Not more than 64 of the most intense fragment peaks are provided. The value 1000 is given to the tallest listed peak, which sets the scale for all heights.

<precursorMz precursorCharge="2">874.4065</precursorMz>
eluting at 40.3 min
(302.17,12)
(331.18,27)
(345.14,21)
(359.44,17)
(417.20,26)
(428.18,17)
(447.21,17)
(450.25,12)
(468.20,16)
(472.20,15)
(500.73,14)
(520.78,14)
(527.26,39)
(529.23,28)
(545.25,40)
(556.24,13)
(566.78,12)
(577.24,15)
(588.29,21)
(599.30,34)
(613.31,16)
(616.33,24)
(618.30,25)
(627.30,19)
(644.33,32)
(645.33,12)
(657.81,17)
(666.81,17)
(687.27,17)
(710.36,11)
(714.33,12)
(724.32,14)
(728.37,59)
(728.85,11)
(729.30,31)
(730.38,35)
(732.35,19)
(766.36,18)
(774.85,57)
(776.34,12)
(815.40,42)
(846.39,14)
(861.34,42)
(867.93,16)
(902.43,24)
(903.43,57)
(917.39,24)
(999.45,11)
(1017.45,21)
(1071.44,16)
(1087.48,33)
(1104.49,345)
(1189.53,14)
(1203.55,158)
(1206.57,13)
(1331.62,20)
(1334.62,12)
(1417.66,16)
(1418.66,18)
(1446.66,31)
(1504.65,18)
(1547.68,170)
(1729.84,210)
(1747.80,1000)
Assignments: 302.17 b3, 417.20 b4, 450.25 y4-H2O, 500.73 y9-NH3^2, 545.25 b5, 613.31 y5-H2O, 616.33 a6, 627.30 b6-NH3, 644.33 b6, 657.81 y12-NH3^2, 710.36 y6-H2O, 714.33 b7-NH3, 728.37 y6, 815.40 y7, 846.39 b8, 902.43 y8, 999.45 y9-H2O, 1017.45 y9, 1087.48 y10-NH3, 1104.49 y10, 1203.55 y11, 1331.62 y12, 1446.66 y13, 1504.65 b14, 1547.68 y14, 1747.80 p
Ranked matches:
1. SITDQVSDSSPYHSPK [0.99]
Modified residues: none
Chemical formula: C74H114N20O29
Mass error: -4.4 ppm
Bonds covered: 10 of 15
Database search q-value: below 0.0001
Protein match: Paired box protein Pax-9 (PAX9, P55771)
Observed mass: 1746.798 Da
Residues whose order the peaks leave open: S1-I2, P11-S14, P15-K16

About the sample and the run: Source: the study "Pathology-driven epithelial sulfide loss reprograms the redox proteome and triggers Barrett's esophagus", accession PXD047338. Sample from Homo sapiens. The sample: material: esophageal biopsy. Proteolysis: trypsin. The spectra were recorded on timsTOF Pro 2.